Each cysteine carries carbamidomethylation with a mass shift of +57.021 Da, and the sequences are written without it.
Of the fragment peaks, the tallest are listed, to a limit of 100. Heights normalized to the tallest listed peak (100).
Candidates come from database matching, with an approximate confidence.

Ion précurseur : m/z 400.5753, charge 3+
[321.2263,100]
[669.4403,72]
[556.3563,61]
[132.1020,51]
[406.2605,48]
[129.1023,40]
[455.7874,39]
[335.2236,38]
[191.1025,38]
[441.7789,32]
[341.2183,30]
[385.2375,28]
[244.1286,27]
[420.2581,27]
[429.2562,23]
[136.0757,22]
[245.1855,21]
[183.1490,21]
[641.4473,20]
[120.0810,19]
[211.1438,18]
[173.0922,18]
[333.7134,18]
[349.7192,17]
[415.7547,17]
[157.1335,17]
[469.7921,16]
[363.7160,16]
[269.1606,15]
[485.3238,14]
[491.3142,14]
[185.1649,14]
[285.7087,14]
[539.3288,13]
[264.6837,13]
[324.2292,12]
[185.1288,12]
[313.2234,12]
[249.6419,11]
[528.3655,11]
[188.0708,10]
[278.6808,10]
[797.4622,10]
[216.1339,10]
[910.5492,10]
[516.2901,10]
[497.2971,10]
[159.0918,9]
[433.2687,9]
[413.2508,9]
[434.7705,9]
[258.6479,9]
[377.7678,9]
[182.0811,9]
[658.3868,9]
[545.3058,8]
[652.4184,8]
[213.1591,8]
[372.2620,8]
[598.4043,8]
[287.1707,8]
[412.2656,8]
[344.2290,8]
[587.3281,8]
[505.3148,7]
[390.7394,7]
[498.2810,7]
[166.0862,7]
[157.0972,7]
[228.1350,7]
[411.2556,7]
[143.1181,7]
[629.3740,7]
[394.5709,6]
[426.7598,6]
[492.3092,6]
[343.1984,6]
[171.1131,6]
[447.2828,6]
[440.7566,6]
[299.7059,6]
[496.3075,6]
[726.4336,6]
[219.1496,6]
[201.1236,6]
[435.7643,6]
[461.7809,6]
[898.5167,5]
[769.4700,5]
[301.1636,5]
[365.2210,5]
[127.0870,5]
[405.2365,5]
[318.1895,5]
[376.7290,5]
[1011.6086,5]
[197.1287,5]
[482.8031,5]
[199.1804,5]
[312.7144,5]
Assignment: RSGKSPILVATA
ID confidence: 99%
Mods: none | Share of listed intensity explained: 16% | Bonds covered: 7 of 11 | Residues the ladder does not order: R1-G3, P6-I7, T11-A12
Fragment ions: 191.1025 = y2; 301.1636 = b3; 429.2562 = b4; 516.2901 = b5; 258.6479 = b5^2; 363.7160 = b7^2; 420.2581 = b8^2; 469.7921 = b9^2; 505.3148 = b10^2; 173.0922 = y2-H2O; 244.1286 = y3-H2O; 343.1984 = y4-H2O; 498.2810 = b5-H2O; 249.6419 = b5-H2O^2; 411.2556 = b8-H2O^2; 496.3075 = b10-H2O^2; 394.5709 = precursor-H2O^3

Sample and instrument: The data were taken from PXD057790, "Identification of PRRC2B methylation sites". Sample from Homo sapiens. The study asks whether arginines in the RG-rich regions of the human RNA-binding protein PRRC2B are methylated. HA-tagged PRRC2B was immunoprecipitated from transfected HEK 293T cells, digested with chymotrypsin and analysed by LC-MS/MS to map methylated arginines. Recorded for this sample: strain: HEK 293T; extract: chymotrypsin digest. Proteolysis: chymotrypsin. Peptides were fragmented with HCD and the spectra were recorded on Q Exactive.